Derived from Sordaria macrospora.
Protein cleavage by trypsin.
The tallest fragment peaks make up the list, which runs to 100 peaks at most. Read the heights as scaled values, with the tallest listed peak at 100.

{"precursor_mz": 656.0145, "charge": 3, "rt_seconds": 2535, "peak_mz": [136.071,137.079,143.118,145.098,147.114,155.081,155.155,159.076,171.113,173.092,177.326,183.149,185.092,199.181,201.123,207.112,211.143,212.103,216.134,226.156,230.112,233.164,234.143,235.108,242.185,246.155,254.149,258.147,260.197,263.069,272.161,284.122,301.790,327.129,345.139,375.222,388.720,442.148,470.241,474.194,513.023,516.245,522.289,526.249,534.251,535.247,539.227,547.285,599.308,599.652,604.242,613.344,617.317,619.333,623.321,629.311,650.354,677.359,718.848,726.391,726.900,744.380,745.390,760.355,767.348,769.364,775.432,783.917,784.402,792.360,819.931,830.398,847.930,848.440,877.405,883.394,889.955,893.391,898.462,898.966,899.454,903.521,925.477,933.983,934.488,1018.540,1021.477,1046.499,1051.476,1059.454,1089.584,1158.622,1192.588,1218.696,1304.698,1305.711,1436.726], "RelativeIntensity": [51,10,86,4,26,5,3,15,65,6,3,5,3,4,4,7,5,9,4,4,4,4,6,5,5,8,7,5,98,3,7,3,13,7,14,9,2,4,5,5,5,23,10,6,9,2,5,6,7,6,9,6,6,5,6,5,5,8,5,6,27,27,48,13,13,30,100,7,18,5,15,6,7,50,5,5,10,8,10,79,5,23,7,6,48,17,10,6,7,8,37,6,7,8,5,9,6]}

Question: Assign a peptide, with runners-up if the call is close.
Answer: VATGADFSKADKPGVFDLK
Estimated probability: 99%

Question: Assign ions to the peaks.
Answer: 143.118 [a(2)+]; 147.114 [y(1)+]; 171.113 [b(2)+]; 212.103 [int. ATG-H2O]; 230.112 [int. ATG]; 242.185 [y(2)-H2O+]; 254.149 [b(3)-H2O+]; 260.197 [y(2)+]; 272.161 [b(3)+]; 345.139 [int. TGAD]; 375.222 [y(3)+]; 516.245 [int. PGVFD]; 522.289 [y(4)+]; 599.308 [y(17)+++]; 726.391 [y(13)++]; 775.432 [y(7)+]; 783.917 [y(14)++]; 847.930 [y(16)++]; 889.955 [y(17)-NH3++]; 898.462 [y(17)++]; 903.521 [y(8)+]; 925.477 [y(18)-NH3++]; 933.983 [y(18)++]; 1018.540 [y(9)+]; 1046.499 [b(11)-NH3+]; 1089.584 [y(10)+]; 1304.698 [y(12)+]